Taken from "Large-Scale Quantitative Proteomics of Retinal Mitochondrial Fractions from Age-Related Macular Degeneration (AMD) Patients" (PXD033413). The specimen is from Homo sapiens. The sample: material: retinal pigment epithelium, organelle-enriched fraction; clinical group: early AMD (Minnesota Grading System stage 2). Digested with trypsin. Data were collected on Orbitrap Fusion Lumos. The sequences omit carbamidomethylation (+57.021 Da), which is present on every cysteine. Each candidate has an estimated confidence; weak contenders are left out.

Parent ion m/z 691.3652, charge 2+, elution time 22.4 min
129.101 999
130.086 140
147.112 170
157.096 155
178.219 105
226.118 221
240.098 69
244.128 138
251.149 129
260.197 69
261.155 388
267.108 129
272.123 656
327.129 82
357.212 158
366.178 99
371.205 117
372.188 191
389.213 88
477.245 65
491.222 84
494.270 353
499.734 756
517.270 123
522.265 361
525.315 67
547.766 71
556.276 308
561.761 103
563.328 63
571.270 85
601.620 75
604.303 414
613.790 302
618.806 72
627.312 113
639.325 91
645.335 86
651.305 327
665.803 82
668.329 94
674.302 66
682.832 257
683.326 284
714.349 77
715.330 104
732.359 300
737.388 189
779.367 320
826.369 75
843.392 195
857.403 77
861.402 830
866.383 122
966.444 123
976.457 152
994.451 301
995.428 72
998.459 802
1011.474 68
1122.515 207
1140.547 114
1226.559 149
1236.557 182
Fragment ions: 147.112 y1 +K, 260.197 y2 +L, 525.315 y4 +QH, 737.388 y6 +PD, 1140.547 y9 +DCK, 627.312 y10++ +L, 357.212 b3 +KLD, 645.335 b5 +CK, 857.403 b7 +PD, 1122.515 b9 +QH, 561.761 b9++, 129.101 y1-H2O, 130.086 y1-NH3, 618.806 y10-NH3++
Rank 1: KLDCKPDQHLK - 90%
Modifications: only the fixed ones | Theoretical neutral mass: 1380.7184 Da | Share of listed intensity explained: 19% | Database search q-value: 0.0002 | Organism: Homo sapiens | Measured neutral mass: 1380.716 Da | Order not shown by the fragments: C4-K5, P6-D7, Q8-H9
Looks chimeric with: GVDLHEQSQQNK [z=2] - 157.096 b2, 261.155 y2, 272.123 b3, 389.213 y3, 517.270 y4, 522.265 b5, 604.303 y5, 651.305 b6, 732.359 y6, 779.367 b7, 861.402 y7, 994.451 b9, 998.459 y8, 1236.557 b11